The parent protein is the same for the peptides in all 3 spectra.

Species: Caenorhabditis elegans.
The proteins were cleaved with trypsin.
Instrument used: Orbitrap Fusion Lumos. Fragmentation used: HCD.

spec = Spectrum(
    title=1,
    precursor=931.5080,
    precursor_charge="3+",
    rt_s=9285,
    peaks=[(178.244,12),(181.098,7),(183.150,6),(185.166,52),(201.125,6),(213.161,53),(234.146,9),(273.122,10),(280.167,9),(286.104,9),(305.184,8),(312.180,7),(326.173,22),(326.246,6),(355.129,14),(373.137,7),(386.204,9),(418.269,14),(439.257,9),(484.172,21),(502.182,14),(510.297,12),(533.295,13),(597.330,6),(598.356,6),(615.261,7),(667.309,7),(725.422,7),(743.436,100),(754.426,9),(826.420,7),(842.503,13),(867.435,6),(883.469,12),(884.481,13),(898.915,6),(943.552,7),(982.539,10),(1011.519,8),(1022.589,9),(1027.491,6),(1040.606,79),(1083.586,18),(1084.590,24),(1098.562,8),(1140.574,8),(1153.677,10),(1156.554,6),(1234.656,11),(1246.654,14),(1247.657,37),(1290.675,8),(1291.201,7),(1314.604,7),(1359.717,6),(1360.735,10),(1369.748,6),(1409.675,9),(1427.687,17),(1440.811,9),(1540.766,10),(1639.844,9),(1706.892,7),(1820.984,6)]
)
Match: IVISNAFIDLHEASELPTVPIDLASK
Estimated confidence: 0.99
Ions assigned:
234.146: y2+
305.184: y3+
418.269: y4+
533.295: y5+
743.436: y7+
842.503: y8+
943.552: y9+
1040.606: y10+
1153.677: y11+
1440.811: y14+
1706.892: y16+
213.161: b2+
326.246: b3+
598.356: b6+
1639.844: b15+
201.125: y4-NH3++
725.422: y7-H2O+
1022.589: y10-H2O+
510.297: b5-NH3+
185.166: a2+
273.122: internal SNA
326.173: internal PID
386.204: internal ISNA
439.257: internal PIDL
597.330: internal PIDLAS

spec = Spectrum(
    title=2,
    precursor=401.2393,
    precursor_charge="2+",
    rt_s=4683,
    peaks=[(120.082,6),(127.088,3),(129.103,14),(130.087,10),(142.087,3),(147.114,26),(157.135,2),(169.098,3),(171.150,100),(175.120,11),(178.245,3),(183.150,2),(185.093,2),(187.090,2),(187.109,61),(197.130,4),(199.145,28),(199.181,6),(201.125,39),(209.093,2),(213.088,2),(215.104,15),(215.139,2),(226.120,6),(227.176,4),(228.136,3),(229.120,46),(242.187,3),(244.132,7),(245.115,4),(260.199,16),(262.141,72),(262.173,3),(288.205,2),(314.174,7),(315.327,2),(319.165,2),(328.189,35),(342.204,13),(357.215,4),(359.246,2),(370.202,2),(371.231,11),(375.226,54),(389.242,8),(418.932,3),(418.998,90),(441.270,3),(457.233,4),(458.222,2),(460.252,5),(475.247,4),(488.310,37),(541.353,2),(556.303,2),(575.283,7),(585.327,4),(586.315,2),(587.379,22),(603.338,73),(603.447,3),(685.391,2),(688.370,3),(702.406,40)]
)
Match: VVDILDK
Estimated confidence: 0.99
Ions assigned:
147.114: y1+
262.141: y2+
375.226: y3+
488.310: y4+
603.338: y5+
702.406: y6+
199.145: b2+
314.174: b3+
129.103: y1-H2O+
130.087: y1-NH3+
244.132: y2-H2O+
245.115: y2-NH3+
357.215: y3-H2O+
585.327: y5-H2O+
586.315: y5-NH3+
171.150: a2+
187.109: internal VD-CO
199.181: internal IL-CO
201.125: internal DI-CO
215.104: internal VD
227.176: internal IL
229.120: internal DI
328.189: internal VDI
342.204: internal DIL
441.270: internal VDIL
457.233: internal DILD

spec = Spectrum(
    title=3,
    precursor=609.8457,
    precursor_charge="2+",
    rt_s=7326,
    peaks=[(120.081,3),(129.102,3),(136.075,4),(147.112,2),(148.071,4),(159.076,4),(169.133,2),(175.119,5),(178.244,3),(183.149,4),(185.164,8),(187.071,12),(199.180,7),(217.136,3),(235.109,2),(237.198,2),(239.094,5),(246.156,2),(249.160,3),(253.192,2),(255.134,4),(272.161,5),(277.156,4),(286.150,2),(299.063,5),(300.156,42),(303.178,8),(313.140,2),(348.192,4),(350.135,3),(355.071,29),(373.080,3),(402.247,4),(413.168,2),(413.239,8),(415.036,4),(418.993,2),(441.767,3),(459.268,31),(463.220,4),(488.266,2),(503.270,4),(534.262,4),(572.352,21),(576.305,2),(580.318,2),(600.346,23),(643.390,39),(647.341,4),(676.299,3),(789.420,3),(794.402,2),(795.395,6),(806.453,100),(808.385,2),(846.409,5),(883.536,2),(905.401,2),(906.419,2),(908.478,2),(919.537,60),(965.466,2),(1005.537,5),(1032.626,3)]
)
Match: DAIIYALGVGAR
Estimated confidence: 0.99
Ions assigned:
175.119: y1+
246.156: y2+
303.178: y3+
402.247: y4+
459.268: y5+
572.352: y6+
643.390: y7+
806.453: y8+
919.537: y9+
1032.626: y10+
187.071: b2+
300.156: b3+
413.239: b4+
576.305: b5+
647.341: b6+
286.150: y3-NH3+
789.420: y8-NH3+
159.076: a2+
272.161: a3+
235.109: internal YA
249.160: internal IY-CO
277.156: internal IY
348.192: internal IYA
136.075: immonium Y

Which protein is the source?
MaoC-like domain-containing protein (maoc-1, Q19058).

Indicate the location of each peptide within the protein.
DAIIYALGVGAR (22-33), VVDILDK (103-109), IVISNAFIDLHEASELPTVPIDLASK (272-297).

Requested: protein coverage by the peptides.
Out of 298 residues, 45; that is 15%.